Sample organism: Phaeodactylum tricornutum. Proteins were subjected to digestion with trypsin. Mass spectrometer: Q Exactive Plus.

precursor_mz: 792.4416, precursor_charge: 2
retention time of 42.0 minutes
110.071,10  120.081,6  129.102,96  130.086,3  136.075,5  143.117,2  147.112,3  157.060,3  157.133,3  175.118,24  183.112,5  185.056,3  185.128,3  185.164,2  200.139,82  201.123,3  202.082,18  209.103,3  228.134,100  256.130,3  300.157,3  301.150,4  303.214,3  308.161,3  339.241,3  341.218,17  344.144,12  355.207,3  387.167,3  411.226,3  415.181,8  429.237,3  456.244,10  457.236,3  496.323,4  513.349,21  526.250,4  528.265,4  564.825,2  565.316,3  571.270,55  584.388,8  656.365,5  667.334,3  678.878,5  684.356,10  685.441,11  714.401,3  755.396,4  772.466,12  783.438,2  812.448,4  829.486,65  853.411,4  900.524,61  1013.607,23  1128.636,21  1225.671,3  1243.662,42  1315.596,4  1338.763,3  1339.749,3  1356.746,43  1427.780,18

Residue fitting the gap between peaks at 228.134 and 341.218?
Between the peaks lies a gap of 113.084, matching leucine or isoleucine (L/I), for which the residue mass is 113.084.

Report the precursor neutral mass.
A neutral mass of 1582.869 Da follows from (m/z − 1.00728) × 2.

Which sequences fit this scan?
#1 [Carbamidomethyl]-VALDDLAGSTAPLKR [highly likely]

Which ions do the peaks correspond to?
175.118: y1 +R
303.214: y2 +K
513.349: y4 +PL
584.388: y5 +A
685.441: y6 +T
772.466: y7 +S
829.486: y8 +G
900.524: y9 +A
1013.607: y10 +L
1128.636: y11 +D
564.825: y11^2
1243.662: y12 +D
1356.746: y13 +L
678.878: y13^2
1427.780: y14 +A
714.401: y14^2
228.134: b2 +[Carbamidomethyl]-VA
341.218: b3 +L
456.244: b4 +D
571.270: b5 +D
684.356: b6 +L
755.396: b7 +A
496.323: y4-NH3
129.102: a1
200.139: a2
656.365: a6
783.438: prec-H2O^2
157.133: internal-AL-CO
185.128: internal-AL
300.157: internal-ALD
339.241: internal-PLK
344.144: internal-LDD
415.181: internal-ALDD

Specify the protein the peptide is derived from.
Uncharacterized protein (PTTT1_LOCUS52891, A0A8J9XAA0), residues 8 to 22.

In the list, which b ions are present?
b2, b3, b4, b5, b6 and b7.

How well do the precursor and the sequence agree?
Using the theoretical m/z of 792.4412, one obtains an error of +0.5 ppm.

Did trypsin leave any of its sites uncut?
It contains 1, located after K14.